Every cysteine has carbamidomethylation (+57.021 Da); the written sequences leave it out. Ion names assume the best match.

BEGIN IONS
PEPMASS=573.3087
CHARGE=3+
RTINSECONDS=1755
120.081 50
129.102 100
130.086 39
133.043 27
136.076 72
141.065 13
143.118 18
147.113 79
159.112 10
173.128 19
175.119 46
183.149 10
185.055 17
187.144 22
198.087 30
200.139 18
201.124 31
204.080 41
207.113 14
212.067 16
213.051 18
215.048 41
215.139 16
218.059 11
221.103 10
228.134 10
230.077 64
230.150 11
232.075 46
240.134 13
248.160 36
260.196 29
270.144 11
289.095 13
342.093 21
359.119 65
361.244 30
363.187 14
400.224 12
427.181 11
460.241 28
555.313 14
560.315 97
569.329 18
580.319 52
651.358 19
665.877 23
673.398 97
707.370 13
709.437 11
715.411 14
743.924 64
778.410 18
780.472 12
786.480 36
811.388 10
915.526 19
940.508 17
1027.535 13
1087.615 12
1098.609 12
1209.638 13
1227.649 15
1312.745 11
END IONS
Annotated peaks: y1-H2O (129.102); y1-NH3 (130.086); immonium C(cam) (133.043); y1 (147.113); a2 (204.080); b2 (232.075); y2 (260.196); b3 (289.095); y3 (361.244); y12^2+ (665.877); y6 (707.370); y13^2+ (715.411); y14^2+ (743.924); y7 (778.410); b9 (940.508); y10 (1087.615); y12-H2O (1312.745)
Sequence: ACGVSRPVIACSVTIK (0.99)
Mods: only the fixed ones
Calculated mass: 1716.9015 Da
Order not shown by the fragments: A1-C2, S5-R6, P7-I9, C11-V13

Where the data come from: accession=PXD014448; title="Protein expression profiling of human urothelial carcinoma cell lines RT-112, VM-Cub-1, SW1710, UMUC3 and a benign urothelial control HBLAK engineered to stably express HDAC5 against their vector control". The sample was sourced from Homo sapiens. Experimental condition: strain: UM-UC-3; material: cultured cells; genotype: empty vector control; health: urothelial carcinoma; medium: DMEM GlutaMAX with 10% fetal calf serum. Proteins were proteolysed with trypsin. Fragmentation was carried out by HCD, with Q Exactive as the instrument.